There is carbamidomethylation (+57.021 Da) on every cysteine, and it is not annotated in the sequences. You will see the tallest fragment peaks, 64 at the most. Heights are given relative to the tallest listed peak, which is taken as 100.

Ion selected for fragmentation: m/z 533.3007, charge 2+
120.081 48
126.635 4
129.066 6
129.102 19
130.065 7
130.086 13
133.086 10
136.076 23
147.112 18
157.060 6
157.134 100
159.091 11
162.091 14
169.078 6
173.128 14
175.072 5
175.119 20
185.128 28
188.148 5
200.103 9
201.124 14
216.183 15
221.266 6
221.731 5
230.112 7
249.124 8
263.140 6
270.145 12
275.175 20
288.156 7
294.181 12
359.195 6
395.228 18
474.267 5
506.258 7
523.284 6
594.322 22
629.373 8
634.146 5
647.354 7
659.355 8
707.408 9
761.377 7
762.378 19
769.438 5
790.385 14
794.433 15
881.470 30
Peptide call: ALSSLAQTFK
Estimated confidence: 0.99
Modifications: none; Formula: C48H80N12O15; Share of listed intensity explained: 65%; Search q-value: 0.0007
Peaks accounted for: 120.081: Imm-F; 129.102: y1-18; 130.086: y1-17; 147.112: y1; 157.060: int. SS-18; 157.134: a2; 173.128: int. LS-28; 175.072: int. SS; 185.128: b2; 200.103: int. AQ; 201.124: int. LS; 230.112: int. QT; 249.124: int. TF; 270.145: int. LSS-18; 288.156: int. LSS; 294.181: y2; 359.195: b4; 395.228: y3; 506.258: y4-17; 523.284: y4; 594.322: y5; 707.408: y6; 794.433: y7; 881.470: y8

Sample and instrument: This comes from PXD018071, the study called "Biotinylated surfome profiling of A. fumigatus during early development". Sample species: Aspergillus fumigatus CEA10. Recorded for this sample: strain: CEA10; extract: SDS buffer extract. The peptides result from digestion with trypsin. Which instrument? Q Exactive HF.